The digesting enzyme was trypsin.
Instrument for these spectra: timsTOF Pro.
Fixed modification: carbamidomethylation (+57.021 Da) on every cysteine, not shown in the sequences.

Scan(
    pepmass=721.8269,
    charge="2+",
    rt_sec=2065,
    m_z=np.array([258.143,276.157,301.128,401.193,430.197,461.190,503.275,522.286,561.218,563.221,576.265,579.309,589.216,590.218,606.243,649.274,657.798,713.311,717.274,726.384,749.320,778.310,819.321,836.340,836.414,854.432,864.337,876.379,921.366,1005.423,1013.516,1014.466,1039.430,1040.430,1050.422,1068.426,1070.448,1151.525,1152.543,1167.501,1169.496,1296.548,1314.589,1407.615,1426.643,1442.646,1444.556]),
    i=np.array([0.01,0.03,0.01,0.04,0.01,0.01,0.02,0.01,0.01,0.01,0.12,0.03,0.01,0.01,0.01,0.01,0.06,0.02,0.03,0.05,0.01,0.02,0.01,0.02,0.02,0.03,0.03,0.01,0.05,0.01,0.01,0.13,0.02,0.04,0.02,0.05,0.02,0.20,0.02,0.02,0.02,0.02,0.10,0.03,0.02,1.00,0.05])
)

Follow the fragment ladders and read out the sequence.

The precursor sits at m/z 721.8269 with charge 2+, so the neutral mass is 1441.639 Da.

y-ion series, C-terminus onward, starting at 19.018 (water plus a proton):
y2 276.157: +257.139 = a gap that fits E + K, or R + T (order open)
y4 522.286: +246.129 = a gap that fits F + V (order open)
y5 579.309: +57.023 = G
y6 726.384: +147.075 = F
y7 854.432: +128.048 = Q
y8 1014.466: +160.034 = C(+57.02)
y9 1151.525: +137.059 = H
y10 1314.589: +163.064 = Y
How far from the last y ion to MH+? 128.06 = a gap that fits Q, or A + G (order open)

b series, read from the N-terminus, starting from a proton (1.007):
b? 589.216: +588.209 = a stretch of undetermined residues
b? 717.274: +128.058 = Q
b? 864.337: +147.063 = F
b? 921.366: +57.029 = G
b? 1068.426: +147.060 = F
b? 1167.501: +99.075 = V
b? 1296.548: +129.047 = E
Step from the last b ion to MH+ less water: 128.09 = K

Result: [128.06]YHCQFGFVEK, incomplete where a mass is shown.

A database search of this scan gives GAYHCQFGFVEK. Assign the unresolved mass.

The gap of 128.06 is GA, calculated 128.059.
Total: 1441.645 Da calculated, 1441.639 Da from the precursor.

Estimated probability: 99%
Explained peaks: 1442.646 is p | 1151.525 is y9 | 1014.466 is y8 | 576.265 is y9^2+ | 1314.589 is y10 | 657.798 is y10^2+ | 1068.426 is b9 | 726.384 is y6 | 921.366 is b8 | 1040.430 is a9 | 864.337 is b7 | 276.157 is y2 | 579.309 is y5 | 854.432 is y7 | 717.274 is b6 | 836.414 is y7-H2O | 1296.548 is b11 | 713.311 is p-NH3^2+ | 1050.422 is b9-H2O | 1167.501 is b10 | 258.143 is y2-H2O | 589.216 is b5 | 649.274 is y10-NH3^2+ | 561.218 is a5 | 301.128 is YH internal | 461.190 is b8^2+ | 522.286 is y4